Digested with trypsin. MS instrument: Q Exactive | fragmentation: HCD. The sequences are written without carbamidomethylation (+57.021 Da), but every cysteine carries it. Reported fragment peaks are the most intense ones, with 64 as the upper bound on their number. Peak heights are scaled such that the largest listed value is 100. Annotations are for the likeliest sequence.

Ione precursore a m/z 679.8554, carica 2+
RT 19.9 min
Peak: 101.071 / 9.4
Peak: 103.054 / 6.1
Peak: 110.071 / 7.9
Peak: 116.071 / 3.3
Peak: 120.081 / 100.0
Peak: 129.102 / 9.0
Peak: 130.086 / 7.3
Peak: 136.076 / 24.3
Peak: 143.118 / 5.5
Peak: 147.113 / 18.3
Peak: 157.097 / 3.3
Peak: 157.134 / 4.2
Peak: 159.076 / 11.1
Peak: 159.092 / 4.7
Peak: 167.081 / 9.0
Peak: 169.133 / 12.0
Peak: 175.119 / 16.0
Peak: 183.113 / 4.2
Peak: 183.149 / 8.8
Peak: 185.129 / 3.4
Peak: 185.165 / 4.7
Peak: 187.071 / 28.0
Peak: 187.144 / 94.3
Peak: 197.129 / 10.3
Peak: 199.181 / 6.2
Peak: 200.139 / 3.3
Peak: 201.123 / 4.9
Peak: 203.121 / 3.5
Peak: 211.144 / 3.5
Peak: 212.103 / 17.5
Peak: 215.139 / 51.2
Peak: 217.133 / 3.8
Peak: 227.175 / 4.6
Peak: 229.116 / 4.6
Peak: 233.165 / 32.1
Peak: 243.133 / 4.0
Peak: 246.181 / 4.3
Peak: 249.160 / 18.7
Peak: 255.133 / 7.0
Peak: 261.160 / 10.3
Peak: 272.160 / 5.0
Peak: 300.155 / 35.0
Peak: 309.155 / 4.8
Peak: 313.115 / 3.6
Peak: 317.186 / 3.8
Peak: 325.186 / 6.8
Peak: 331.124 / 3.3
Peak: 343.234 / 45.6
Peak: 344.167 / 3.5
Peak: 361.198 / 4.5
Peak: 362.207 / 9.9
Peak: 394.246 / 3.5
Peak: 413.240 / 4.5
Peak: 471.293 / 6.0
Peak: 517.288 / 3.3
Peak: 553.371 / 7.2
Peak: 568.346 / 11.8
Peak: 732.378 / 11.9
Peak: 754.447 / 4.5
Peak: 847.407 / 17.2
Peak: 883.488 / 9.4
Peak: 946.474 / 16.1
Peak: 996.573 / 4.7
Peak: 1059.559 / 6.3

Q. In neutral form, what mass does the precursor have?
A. 1357.696 Da, which is the difference m/z − 1.00728 multiplied by 2.

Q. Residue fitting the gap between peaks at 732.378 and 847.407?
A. Subtraction gives 115.029, which matches the residue mass of aspartate (D) (115.027).

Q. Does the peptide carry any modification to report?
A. Negative.

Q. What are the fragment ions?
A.
  300.155 b3+
  187.071 b2+
  847.407 y7+
  946.474 y8+
  175.119 y1+
  732.378 y6+
  159.076 a2+
  1059.559 y9+
  272.160 a3+
  159.092 immonium W
  361.198 y2+
  413.240 b4+
  313.115 int DNT-H2O
  331.124 int DNT
  517.288 y4+

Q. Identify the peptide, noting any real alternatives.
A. DALLVDNTGVWR
Conf.: almost certain

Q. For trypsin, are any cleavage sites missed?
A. Zero.

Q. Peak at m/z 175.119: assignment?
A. It is y1+ at m/z 175.119: the last residue (R), charge 1+.

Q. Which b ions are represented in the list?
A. b2, b3 and b4.